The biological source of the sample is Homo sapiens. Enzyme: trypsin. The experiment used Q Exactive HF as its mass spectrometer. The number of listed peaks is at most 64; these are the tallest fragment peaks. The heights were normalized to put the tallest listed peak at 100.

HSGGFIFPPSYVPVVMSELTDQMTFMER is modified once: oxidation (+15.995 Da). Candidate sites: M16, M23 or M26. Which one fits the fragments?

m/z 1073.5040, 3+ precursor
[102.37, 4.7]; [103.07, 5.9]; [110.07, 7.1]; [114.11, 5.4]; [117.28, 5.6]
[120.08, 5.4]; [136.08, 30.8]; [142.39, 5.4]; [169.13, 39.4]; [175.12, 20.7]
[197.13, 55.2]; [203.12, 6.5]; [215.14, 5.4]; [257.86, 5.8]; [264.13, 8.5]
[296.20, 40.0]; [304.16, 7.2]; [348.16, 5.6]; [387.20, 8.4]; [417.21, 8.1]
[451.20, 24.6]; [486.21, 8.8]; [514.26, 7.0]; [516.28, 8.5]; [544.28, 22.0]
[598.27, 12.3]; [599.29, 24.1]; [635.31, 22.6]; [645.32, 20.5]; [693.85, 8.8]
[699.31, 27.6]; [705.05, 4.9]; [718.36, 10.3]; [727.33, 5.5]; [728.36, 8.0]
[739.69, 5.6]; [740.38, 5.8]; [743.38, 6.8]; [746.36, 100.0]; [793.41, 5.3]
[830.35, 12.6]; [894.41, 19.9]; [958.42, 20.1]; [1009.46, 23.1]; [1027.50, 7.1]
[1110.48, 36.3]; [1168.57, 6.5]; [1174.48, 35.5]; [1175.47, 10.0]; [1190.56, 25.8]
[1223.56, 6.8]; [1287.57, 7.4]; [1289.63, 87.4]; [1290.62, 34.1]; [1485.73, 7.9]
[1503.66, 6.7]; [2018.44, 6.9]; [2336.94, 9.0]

The site that agrees with y3 at 451.20, y4 at 598.27 and y5 at 699.31 is M26 and not M23. y3 at 451.20, y5 at 699.31 and y9 at 1174.48 will fit M26 but will not fit M16. Modified at M26: HSGGFIFPPSYVPVVMSELTDQMTFM[Oxidation]ER.

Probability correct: 99%
Explained peaks: [(110.07, "imm(H)"), (120.08, "imm(F)"), (136.08, "imm(Y)"), (169.13, "internal VP-CO"), (175.12, "y1"), (197.13, "internal VP"), (215.14, "internal LT"), (296.20, "internal VPV"), (304.16, "y2"), (348.16, "internal PSY"), (387.20, "y3-CH4SO"), (451.20, "y3"), (486.21, "b5"), (514.26, "b10++"), (544.28, "internal PPSYV"), (598.27, "y4"), (599.29, "b6"), (645.32, "b12++"), (693.85, "b13++"), (699.31, "y5"), (718.36, "a7"), (728.36, "b7-H2O"), (743.38, "b14++"), (746.36, "b7"), (830.35, "y6"), (958.42, "y7"), (1027.50, "b10"), (1110.48, "y9-CH4SO"), (1174.48, "y9"), (1190.56, "b11"), (1287.57, "y10"), (1289.63, "b12"), (1485.73, "b14"), (1503.66, "y12")]